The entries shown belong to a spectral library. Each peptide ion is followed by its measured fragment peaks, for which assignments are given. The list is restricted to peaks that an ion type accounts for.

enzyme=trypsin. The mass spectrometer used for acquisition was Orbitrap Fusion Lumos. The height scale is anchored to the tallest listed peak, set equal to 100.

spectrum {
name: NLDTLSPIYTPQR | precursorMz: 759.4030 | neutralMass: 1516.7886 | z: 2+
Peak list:
136.08 | 18 [imm(Y)] / 173.13 | 5 [int(LS-CO)] / 175.12 | 21 [y1] / 183.11 | 9 [int(LS-H2O)] / 187.14 | 8 [int(TL-CO)]
197.13 | 8 [int(TL-H2O)] / 200.14 | 46 [a2] / 201.12 | 13 [int(LS)] / 211.11 | 10 [b2-NH3] / 215.14 | 11 [int(TL)]
217.08 | 10 [int(DT)] / 226.12 | 6 [int(PQ)] / 228.13 | 36 [b2] / 229.12 | 6 [int(LD)] / 343.16 | 9 [b3]
383.21 | 14 [y3-NH3] / 400.23 | 18 [y3] / 426.20 | 10 [b4-H2O] / 444.21 | 11 [b4] / 472.26 | 5 [y8-H2O²⁺]
501.28 | 9 [y4] / 664.34 | 13 [y5] / 777.42 | 7 [y6] / 874.48 | 100 [y7] / 961.51 | 89 [y8]
1074.59 | 27 [y9] / 1175.64 | 27 [y10] / 1272.65 | 6 [y11-H2O] / 1290.67 | 42 [y11]
}
Certainty: 99%

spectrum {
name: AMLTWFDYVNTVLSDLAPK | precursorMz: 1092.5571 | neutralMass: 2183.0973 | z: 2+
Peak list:
159.09 | 38 [imm(W)] / 169.10 | 11 [int(AP)] / 175.09 | 35 [a2] / 197.13 | 16 [int(LT-H2O)] / 203.08 | 66 [b2]
215.14 | 24 [int(LT)] / 226.15 | 22 [y2-H2O] / 244.16 | 100 [y2] / 260.14 | 23 [int(TW-CO)] / 288.13 | 37 [int(TW)]
315.20 | 25 [y3] / 316.17 | 16 [b3] / 399.21 | 25 [b4-H2O] / 417.22 | 28 [b4] / 449.18 | 19 [int(WFD)]
585.28 | 34 [b5-H2O] / 630.34 | 21 [y6] / 743.43 | 21 [y7] / 1057.58 | 51 [y10] / 1156.65 | 42 [y11]
1434.73 | 43 [y13] / 1581.82 | 28 [y14]
}
Certainty: 99%

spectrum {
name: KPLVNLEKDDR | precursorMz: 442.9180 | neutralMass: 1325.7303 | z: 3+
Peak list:
158.09 | 18 [y1-NH3] / 175.12 | 100 [y1] / 211.14 | 58 [b4-NH3²⁺] / 290.15 | 51 [y2] / 405.17 | 27 [y3]
494.75 | 24 [y8²⁺] / 551.30 | 18 [y9²⁺] / 599.83 | 30 [y10²⁺] / 662.31 | 34 [y5] / 775.40 | 26 [y6]
889.44 | 49 [y7] / 988.50 | 46 [y8]
}
Certainty: 99%

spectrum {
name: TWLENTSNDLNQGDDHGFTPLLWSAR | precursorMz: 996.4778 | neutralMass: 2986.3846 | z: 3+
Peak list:
159.09 | 22 [imm(W)] / 175.12 | 27 [y1] / 228.14 | 13 [int(LN)] / 260.14 | 92 [y4²⁺] / 288.13 | 100 [b2]
333.19 | 21 [y3] / 519.27 | 23 [y4] / 632.35 | 17 [y5] / 700.37 | 11 [y12²⁺] / 842.49 | 67 [y7]
907.44 | 12 [y16²⁺] / 943.54 | 21 [y8] / 963.98 | 11 [y17²⁺] / 964.48 | 15 [y17²⁺ 13C] / 1090.61 | 13 [y9]
1147.61 | 45 [y10] / 1229.58 | 17 [y22²⁺] / 1284.69 | 39 [y11] / 1399.73 | 22 [y12] / 1571.76 | 20 [y14]
1813.89 | 13 [y16]
}
Certainty: 90%